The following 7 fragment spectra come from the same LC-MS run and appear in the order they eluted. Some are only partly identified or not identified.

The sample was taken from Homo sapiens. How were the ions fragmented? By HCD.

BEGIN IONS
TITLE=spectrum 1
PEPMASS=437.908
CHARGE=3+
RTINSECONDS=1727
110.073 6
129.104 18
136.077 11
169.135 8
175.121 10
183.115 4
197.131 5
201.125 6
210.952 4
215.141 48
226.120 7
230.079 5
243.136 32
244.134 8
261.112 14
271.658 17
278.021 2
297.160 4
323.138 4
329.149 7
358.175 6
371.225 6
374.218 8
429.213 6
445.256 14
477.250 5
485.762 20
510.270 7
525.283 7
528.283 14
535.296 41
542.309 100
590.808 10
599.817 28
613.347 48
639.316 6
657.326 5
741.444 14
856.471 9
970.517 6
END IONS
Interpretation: LEVNDKAPAQAR (99%)
Chemical formula: C55H94N18O19
Protein match: 5'-AMP-activated protein kinase subunit beta-1 (PRKAB1, Q9Y478)
Peak labels:
175.121  y1
215.141  a2
230.079  internal-ND
243.136  b2
271.658  y5 2+
297.160  internal-PAQ
329.149  internal-VND
358.175  internal-NDK
371.225  y7 2+
374.218  y3
429.213  internal-NDKA
445.256  y4
477.250  y9-NH3 2+
485.762  y9 2+
525.283  y5-NH3
535.296  y10 2+
542.309  y5
590.808  y11-H2O 2+
599.817  y11 2+
613.347  y6
741.444  y7
856.471  y8
970.517  y9

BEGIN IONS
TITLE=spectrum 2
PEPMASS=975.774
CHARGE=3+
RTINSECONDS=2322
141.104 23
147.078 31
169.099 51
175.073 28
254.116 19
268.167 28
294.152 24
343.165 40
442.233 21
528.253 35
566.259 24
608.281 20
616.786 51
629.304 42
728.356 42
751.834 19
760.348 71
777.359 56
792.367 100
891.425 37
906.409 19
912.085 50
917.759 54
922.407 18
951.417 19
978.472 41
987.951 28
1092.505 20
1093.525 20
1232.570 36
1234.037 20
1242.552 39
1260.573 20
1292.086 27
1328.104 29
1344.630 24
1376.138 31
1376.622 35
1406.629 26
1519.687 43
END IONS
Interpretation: SSPAVENEHPQETPESNNSVYTSFM(ox)K (90%)
Chemical formula: C123H185N33O48S
Protein match: 5'-AMP-activated protein kinase subunit gamma-1 (PRKAG1, P54619)
Peak labels:
141.104  internal-PA-CO
147.078  a2
169.099  internal-PA
175.073  b2
254.116  b3-H2O
268.167  internal-PAV
294.152  y2
343.165  b4
442.233  b5
528.253  y4
629.304  y5
751.834  y13-NH3 2+
760.348  y13 2+
792.367  y6
891.425  y7
917.759  y24 3+
951.417  b9
978.472  y8
987.951  y17 2+
1092.505  y9
1234.037  b23-H2O 2+
1242.552  y21 2+
1292.086  y22 2+
1376.138  y24 2+
1406.629  b13
1519.687  y13

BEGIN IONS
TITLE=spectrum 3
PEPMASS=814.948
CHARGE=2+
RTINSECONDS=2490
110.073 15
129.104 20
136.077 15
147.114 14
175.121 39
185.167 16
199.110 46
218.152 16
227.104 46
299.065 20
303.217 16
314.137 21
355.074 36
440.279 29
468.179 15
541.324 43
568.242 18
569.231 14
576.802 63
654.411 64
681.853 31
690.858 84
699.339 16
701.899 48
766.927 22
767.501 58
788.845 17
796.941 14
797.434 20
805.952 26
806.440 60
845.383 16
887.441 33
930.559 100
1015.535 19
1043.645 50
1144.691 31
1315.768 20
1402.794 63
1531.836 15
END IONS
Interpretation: PESGNTLYILTHKR (99%)
Chemical formula: C72H117N21O22
Protein match: 5'-AMP-activated protein kinase subunit gamma-1 (PRKAG1, P54619)
Peak labels:
110.073  imm H
136.077  imm Y
175.121  y1
199.110  a2
227.104  b2
303.217  y2
314.137  b3
440.279  y3
468.179  b5-NH3
541.324  y4
568.242  b6-H2O
569.231  b6-NH3
654.411  y5
699.339  b7
701.899  y12 2+
767.501  y6
806.440  p-NH3 2+
930.559  y7
1043.645  y8
1144.691  y9
1315.768  y11
1402.794  y12
1531.836  y13

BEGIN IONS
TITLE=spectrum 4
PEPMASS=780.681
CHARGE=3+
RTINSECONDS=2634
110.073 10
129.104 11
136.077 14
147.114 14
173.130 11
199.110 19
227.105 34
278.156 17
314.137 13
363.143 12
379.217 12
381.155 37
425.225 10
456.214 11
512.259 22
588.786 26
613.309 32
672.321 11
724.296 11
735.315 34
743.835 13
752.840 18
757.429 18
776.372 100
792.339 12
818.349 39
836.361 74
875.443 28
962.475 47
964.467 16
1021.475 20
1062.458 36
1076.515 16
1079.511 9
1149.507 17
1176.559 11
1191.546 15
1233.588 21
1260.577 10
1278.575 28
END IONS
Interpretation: NEHPQETPESN(deam)NSVYTSFMK (85%); or NEHPQETPESNN(deam)SVYTSFMK (10%)
These differ only in where the modification sits.
Chemical formula: C99H146N26O38S
Protein match: 5'-AMP-activated protein kinase subunit gamma-1 (PRKAG1, P54619)
Peak labels (first sequence):
110.073  imm H
129.104  y1-H2O
136.077  imm Y
147.114  y1
199.110  internal-TP
227.105  internal-PE
278.156  y2
314.137  internal-PES
363.143  b3-H2O
381.155  b3
425.225  y3
456.214  internal-PQET
512.259  y4
613.309  y5
724.296  b13-H2O 2+
735.315  b6
743.835  y13-H2O 2+
752.840  y13 2+
776.372  y6
818.349  b7-H2O
836.361  b7
875.443  y7
962.475  y8
1062.458  b9
1076.515  y9
1191.546  y10
1260.577  y11-H2O
1278.575  y11

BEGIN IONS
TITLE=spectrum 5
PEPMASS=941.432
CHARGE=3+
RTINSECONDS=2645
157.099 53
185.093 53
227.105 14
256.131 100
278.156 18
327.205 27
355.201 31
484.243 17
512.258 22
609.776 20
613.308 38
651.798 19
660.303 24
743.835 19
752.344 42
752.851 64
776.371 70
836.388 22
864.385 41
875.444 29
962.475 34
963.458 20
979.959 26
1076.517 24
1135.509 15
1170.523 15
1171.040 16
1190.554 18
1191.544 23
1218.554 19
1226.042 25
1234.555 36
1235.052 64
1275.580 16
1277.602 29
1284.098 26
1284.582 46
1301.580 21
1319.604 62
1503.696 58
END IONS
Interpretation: SPAVENEHPQETPESNNSVYTSFMK (99%)
Chemical formula: C120H180N32O45S
Protein match: 5'-AMP-activated protein kinase subunit gamma-1 (PRKAG1, P54619)
Peak labels:
157.099  a2
185.093  b2
227.105  internal-PE
256.131  b3
278.156  y2
327.205  a4
355.201  b4
484.243  b5
512.258  y4
609.776  b11 2+
613.308  y5
651.798  b12-NH3 2+
660.303  b12 2+
743.835  y13-NH3 2+
752.344  y13 2+
752.851  y13 2+ iso1
776.371  y6
864.385  b8
875.444  y7
962.475  y8
979.959  y17 2+
1076.517  y9
1190.554  y10
1218.554  b11
1226.042  y21-NH3 2+
1234.555  y21 2+
1235.052  y21 2+ iso1
1275.580  y22-NH3 2+
1277.602  y11
1284.098  y22 2+
1301.580  b12-H2O
1319.604  b12
1503.696  y13

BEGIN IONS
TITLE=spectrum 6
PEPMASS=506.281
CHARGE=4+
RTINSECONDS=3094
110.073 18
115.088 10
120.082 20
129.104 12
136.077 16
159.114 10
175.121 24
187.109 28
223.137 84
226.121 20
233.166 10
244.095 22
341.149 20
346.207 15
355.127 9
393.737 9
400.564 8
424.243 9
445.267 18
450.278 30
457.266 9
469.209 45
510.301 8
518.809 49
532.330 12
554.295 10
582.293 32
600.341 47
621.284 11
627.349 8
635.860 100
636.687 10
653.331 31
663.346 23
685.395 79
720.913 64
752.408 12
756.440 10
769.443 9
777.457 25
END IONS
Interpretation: PQDQLAVAYHLIIDNRR (99%)
Chemical formula: C89H144N28O26
Protein match: 5'-AMP-activated protein kinase catalytic subunit alpha-2 (PRKAA2, P54646)
Peak labels:
110.073  imm H
136.077  imm Y
175.121  y1
223.137  y3 2+
226.121  b2
244.095  internal-QD
341.149  b3
346.207  y8 3+
393.737  y6 2+
400.564  y9 3+
424.243  y10 3+
445.267  y3
450.278  y7 2+
457.266  y11 3+
469.209  b4
510.301  y8-NH3 2+
518.809  y8 2+
554.295  a5
582.293  b5
600.341  y9 2+
627.349  y10-NH3 2+
635.860  y10 2+
653.331  b6
685.395  y11 2+
720.913  y12 2+
752.408  b7
769.443  y6-NH3
777.457  y13 2+

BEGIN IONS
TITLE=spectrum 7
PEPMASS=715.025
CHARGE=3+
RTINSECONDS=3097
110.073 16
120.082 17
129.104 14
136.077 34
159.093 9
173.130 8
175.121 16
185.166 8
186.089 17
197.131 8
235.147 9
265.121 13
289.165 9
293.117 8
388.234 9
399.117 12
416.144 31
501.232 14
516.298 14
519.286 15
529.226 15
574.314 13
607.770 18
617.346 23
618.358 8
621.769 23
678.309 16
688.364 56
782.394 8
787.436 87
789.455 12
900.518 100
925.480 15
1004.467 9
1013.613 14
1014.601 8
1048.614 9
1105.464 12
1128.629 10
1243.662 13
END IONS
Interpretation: DLGDGQKAN(deam)DDIIVNWVNR (55%); or DLGDGQ(deam)KANDDIIVNWVNR (40%)
These differ only in where the modification sits.
Protein match: Plastin-3 (PLS3, P13797)
Peak labels (first sequence):
159.093  imm W
175.121  y1
186.089  internal-GQ
289.165  y2
388.234  y3
574.314  y4
688.364  y5
787.436  y6
900.518  y7
1013.613  y8
1128.629  y9
1243.662  y10